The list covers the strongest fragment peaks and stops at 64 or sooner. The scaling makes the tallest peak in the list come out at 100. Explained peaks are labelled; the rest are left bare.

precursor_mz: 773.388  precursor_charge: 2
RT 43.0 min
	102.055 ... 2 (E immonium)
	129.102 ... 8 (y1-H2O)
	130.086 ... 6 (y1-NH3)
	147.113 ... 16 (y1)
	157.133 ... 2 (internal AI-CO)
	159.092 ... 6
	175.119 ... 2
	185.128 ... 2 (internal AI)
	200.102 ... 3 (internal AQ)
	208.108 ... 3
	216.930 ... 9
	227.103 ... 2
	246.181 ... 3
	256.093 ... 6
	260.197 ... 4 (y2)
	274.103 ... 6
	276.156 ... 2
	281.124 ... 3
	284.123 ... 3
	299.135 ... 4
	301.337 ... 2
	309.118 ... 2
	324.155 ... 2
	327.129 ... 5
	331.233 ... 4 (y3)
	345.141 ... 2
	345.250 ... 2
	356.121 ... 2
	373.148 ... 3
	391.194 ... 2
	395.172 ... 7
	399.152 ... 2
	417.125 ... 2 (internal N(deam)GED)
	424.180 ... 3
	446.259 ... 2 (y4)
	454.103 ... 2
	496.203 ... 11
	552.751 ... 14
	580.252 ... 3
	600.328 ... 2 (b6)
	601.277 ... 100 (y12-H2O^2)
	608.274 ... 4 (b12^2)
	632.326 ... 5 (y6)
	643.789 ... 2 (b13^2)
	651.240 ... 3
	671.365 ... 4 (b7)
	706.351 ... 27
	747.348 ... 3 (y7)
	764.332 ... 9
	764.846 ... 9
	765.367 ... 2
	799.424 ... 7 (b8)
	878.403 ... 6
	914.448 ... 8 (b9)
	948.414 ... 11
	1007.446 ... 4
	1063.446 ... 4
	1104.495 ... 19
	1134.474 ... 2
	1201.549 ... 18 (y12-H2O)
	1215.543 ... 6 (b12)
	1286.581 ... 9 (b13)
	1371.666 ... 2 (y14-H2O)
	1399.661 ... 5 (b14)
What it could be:
- RLGCVAAQN(deam)GEDAIK (99%)
Mods: deamidation on N9 | Molecular formula: C63H108N20O23S | Calculated monoisotopic mass: 1544.7617 Da | Matched intensity: 52% | Protein match: Protein kinase C epsilon type (Prkce, P16054) | Protein's organism: Mus musculus

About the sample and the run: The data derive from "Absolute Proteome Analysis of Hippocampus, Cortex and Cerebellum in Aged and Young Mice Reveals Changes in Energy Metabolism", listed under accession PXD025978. The sample was obtained from Mus musculus. Label-free total protein approach proteomics comparing young (1 month) and aged (22 month) mouse brains. Hippocampus, frontal cortex and cerebellum from five animals per age group were analysed to assess age-related changes in energy metabolism and neurotransmission proteins. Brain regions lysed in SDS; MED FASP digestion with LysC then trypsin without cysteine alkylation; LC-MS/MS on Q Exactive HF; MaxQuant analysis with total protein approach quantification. Recorded for this sample: strain: C57BL/10J; extract: SDS lysate, MED FASP LysC and trypsin digest. Protease for the digest: trypsin. Setup: Q Exactive HF, HCD.